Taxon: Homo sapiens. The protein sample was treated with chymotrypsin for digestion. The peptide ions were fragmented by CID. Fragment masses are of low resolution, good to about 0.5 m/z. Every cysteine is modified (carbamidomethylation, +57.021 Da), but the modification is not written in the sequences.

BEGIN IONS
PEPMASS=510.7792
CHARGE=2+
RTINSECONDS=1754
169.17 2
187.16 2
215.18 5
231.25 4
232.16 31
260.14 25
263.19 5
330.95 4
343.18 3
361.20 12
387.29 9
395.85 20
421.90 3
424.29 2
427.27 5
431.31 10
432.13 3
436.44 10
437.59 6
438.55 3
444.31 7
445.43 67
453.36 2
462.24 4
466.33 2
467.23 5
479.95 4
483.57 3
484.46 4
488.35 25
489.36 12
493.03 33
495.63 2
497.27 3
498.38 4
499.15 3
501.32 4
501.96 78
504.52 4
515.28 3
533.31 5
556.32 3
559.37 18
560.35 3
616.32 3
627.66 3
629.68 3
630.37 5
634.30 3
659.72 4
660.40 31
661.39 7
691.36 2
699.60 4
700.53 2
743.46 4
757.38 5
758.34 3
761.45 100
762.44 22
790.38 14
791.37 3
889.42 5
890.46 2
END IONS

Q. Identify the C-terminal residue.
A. Leucine or isoleucine, written L/I.

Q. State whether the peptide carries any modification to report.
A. None to report.

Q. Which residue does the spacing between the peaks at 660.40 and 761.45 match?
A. Gap 101.05: threonine (T), residue mass 101.05.

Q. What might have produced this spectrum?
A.
1) CVTTATRVL	near certain

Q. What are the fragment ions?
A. [(761.45, "y7"), (501.96, "p-18^2"), (445.43, "b8^2"), (660.40, "y6"), (232.16, "a2"), (488.35, "y4"), (260.14, "b2"), (762.44, "y7 13C"), (395.85, "b7^2"), (559.37, "y5"), (790.38, "b7"), (361.20, "b3"), (436.44, "b8-18^2"), (387.29, "y3"), (661.39, "y6 13C"), (533.31, "b5"), (889.42, "b8"), (231.25, "y2"), (743.46, "y7-18"), (462.24, "b4"), (634.30, "b6"), (791.37, "b7 13C"), (515.28, "b5-18"), (560.35, "y5 13C"), (343.18, "b3-18"), (616.32, "b6-18"), (890.46, "b8 13C")]

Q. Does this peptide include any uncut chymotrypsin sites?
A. It has none.

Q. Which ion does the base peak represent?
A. Assignment for m/z 761.45: y7, i.e. the last 7 residues (TTATRVL), charge 1+.

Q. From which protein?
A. Secreted Ly-6/uPAR domain-containing protein 2 (SLURP2, P0DP57), residues 47 to 55; number of other genes with the same peptide: 1.